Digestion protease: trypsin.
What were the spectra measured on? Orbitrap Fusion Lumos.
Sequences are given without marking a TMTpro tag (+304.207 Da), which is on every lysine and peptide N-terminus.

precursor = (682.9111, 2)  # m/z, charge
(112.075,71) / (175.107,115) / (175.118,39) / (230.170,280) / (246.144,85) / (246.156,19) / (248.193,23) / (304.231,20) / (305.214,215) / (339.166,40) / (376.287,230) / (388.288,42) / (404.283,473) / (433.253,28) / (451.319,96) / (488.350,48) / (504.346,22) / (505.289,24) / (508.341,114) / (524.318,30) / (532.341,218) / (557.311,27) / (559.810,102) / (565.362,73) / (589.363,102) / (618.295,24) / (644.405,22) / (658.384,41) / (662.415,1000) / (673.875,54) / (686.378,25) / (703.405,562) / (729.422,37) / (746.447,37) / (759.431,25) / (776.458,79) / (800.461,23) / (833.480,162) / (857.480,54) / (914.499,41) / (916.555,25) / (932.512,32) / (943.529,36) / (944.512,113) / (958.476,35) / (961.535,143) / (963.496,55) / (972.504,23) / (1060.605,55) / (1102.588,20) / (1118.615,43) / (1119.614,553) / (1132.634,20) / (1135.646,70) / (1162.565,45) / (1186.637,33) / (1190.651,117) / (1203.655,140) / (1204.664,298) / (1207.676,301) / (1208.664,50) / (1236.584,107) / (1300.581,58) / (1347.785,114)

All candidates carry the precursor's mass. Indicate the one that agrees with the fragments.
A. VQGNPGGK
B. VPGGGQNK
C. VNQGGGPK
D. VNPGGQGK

It is A, VQGNPGGK. Looking at matched b and y ions, we get 14 for A, 6 for B, 6 for C and 7 for D.

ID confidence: very strong, 99%
Labelled peaks: {"intact tag": 305.214, "a1": 376.287, "b1": 404.283, "y1": 451.319, "a2": 504.346, "y2": 508.341, "b2": 532.341, "y3": 565.362, "b3": 589.363, "y4-H2O": 644.405, "y4": 662.415, "b4-NH3": 686.378, "b4": 703.405, "y5-NH3": 759.431, "y5": 776.458, "b5": 800.461, "y6": 833.480, "b6": 857.480, "b7": 914.499, "y7-NH3": 944.512, "y7": 961.535}